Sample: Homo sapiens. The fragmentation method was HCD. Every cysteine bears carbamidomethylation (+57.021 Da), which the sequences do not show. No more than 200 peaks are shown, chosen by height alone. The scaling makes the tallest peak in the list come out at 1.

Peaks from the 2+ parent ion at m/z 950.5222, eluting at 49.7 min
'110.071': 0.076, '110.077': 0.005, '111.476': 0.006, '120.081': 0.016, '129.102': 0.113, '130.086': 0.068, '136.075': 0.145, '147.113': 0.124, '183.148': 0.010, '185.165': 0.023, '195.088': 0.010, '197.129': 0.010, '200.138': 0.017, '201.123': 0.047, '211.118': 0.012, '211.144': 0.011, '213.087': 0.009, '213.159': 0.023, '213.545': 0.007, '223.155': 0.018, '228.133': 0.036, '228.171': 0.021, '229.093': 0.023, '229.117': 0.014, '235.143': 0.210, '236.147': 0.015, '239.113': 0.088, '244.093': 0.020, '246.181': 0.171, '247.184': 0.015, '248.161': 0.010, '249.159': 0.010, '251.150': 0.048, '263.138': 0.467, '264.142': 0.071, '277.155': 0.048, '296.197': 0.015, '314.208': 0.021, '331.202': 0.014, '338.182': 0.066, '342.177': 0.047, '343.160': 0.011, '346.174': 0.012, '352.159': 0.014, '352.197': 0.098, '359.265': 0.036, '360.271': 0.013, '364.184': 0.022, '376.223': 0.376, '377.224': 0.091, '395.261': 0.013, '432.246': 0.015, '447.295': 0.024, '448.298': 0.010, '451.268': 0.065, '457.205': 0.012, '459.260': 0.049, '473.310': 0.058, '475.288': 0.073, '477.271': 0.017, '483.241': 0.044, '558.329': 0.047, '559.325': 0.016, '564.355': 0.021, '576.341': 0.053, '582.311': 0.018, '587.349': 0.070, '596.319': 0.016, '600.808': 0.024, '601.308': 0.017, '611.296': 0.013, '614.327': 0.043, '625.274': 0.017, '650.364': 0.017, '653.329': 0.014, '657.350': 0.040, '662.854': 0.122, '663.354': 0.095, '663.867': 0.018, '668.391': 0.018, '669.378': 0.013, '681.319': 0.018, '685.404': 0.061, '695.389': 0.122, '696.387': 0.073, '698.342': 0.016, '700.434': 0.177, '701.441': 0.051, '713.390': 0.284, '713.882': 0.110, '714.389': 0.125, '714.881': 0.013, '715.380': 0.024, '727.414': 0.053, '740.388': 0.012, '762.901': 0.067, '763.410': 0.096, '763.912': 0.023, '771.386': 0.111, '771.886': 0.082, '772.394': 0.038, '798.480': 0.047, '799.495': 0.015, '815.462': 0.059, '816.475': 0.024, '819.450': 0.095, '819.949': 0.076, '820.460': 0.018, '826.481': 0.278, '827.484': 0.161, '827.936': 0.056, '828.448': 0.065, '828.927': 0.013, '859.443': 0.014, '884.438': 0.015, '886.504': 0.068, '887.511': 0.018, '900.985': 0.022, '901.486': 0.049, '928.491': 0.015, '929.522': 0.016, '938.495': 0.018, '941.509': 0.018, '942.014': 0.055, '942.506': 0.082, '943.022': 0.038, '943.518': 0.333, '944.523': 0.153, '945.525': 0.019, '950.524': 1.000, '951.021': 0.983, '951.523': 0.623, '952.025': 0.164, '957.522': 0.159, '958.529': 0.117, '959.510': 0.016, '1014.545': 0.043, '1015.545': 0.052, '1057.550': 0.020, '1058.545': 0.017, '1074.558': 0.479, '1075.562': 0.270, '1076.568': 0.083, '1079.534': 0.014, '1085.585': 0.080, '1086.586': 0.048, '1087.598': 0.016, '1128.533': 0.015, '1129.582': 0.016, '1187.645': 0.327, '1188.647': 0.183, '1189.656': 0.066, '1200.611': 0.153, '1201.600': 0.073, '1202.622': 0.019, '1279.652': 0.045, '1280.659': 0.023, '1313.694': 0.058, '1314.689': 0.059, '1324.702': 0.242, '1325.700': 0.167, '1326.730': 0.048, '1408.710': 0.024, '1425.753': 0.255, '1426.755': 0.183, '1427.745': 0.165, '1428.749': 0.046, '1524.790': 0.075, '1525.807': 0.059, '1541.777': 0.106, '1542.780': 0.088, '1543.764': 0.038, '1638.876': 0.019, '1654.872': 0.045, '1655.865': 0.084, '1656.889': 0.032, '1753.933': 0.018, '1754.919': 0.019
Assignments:
- 147.113: y1 +K
- 246.181: y2 +V
- 359.265: y3 +I
- 473.310: y4 +N
- 587.349: y5 +N
- 700.434: y6 +L
- 815.462: y7 +D
- 886.504: y8 +A
- 943.518: y9 +G
- 1074.558: y10 +M
- 1187.645: y11 +L
- 1324.702: y12 +H
- 662.854: y12^2+
- 1425.753: y13 +T
- 819.450: y15^2+ +LV
- 900.985: y16^2+ +Y
- 263.138: b2 +VY
- 376.223: b3 +L
- 475.288: b4 +V
- 576.341: b5 +T
- 713.390: b6 +H
- 826.481: b7 +L
- 957.522: b8 +M
- 1014.545: b9 +G
- 1085.585: b10 +A
- 1200.611: b11 +D
- 600.808: b11^2+
- 1313.694: b12 +L
- 657.350: b12^2+
- 1541.777: b14 +NN
- 771.386: b14^2+
- 1654.872: b15 +I
- 827.936: b15^2+
- 1753.933: b16 +V
- 129.102: y1-H2O
- 130.086: y1-NH3
- 228.171: y2-H2O
- 1408.710: y13-NH3
- 558.329: b5-H2O
- 695.389: b6-H2O
- 235.143: a2
- 447.295: a4
- 685.404: a6
- 798.480: a7
- 929.522: a8
- 941.509: prec-H2O^2+
- 942.014: prec-NH3^2+
- 950.524: prec^2+
- 185.165: int(LV-CO)
- 200.138: int(LN-CO)
- 201.123: int(VT)
- 211.118: int(TH-CO)
- 213.159: int(LV)
- 223.155: int(HL-CO)
- 228.133: int(LN)
- 229.093: int(NN)
- 229.117: int(DL)
- 239.113: int(TH)
- 244.093: int(GAD)
- 249.159: int(YL-CO)
- 251.150: int(HL)
- 277.155: int(YL)
- 296.197: int(LVT-H2O)
- 314.208: int(LVT)
- 338.182: int(VTH)
- 342.177: int(LNN)
- 343.160: int(DLN)
- 352.197: int(THL)
- 451.268: int(LVTH)
- 457.205: int(DLNN)
- 477.271: int(YLVT)
- 483.241: int(THLM)
- 110.071: immonium H
- 136.075: immonium Y
- 236.147: a2 M+1
- 247.184: y2 M+1
- 264.142: b2 M+1
- 360.271: y3 M+1
- 377.224: b3 M+1
- 448.298: a4 M+1
- 601.308: b11^2+ M+1
- 663.354: y12^2+ M+1
- 696.387: b6-H2O M+1
- 701.441: y6 M+1
- 714.389: b6 M+1
- 771.886: b14^2+ M+1
- 772.394: b14^2+ M+2
- 819.949: y15^2+ M+1
- 827.484: b7 M+1
- 887.511: y8 M+1
- 944.523: y9 M+1
- 945.525: y9 M+2
- 951.021: prec^2+ M+1
- 951.523: prec^2+ M+2
- 952.025: prec^2+ M+3
- 958.529: b8 M+1
- 1015.545: b9 M+1
- 1075.562: y10 M+1
- 1076.568: y10 M+2
- 1086.586: b10 M+1
- 1087.598: b10 M+2
- 1188.647: y11 M+1
- 1189.656: y11 M+2
- 1314.689: b12 M+1
- 1325.700: y12 M+1
- 1426.755: y13 M+1
- 1542.780: b14 M+1
- 1655.865: b15 M+1
Candidate: VYLVTHLMGADLNNIVK, confident
Formula: C86H142N22O24S
Calculated monoisotopic mass: 1899.0288 Da
Matched intensity: 86%
Cleavages seen: 16 of 16
Protein's organism: Homo sapiens
Precursor neutral mass: 1899.030 Da
Order taken from the database: none